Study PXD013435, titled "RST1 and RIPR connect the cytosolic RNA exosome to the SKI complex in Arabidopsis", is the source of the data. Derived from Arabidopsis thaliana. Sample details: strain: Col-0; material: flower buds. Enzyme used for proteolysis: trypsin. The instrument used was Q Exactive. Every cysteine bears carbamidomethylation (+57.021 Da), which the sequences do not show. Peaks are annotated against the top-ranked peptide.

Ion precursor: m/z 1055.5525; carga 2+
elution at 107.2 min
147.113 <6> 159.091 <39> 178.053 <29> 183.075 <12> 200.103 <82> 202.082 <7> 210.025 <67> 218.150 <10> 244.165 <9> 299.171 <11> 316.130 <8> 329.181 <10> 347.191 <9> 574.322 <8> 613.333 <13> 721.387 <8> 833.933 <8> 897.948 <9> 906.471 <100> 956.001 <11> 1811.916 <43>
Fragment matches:
y1+: 147.113
y2+: 218.150
y3+: 347.191
y5+: 574.322
y6+: 721.387
y16+: 1811.916
y16++: 906.471
y17++: 956.001
b2+: 200.103
b3+: 299.171
y3-H2O+: 329.181
y16-NH3++: 897.948
b2-NH3+: 183.075
Putative IDs:
- AQVPGTTQDHLQIFNIEAK (prob. 0.90)
Modified residues: none | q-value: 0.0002 | Measured neutral mass: 2109.090 Da | Order taken from the database: A1-Q2, P4-I13, N15-I16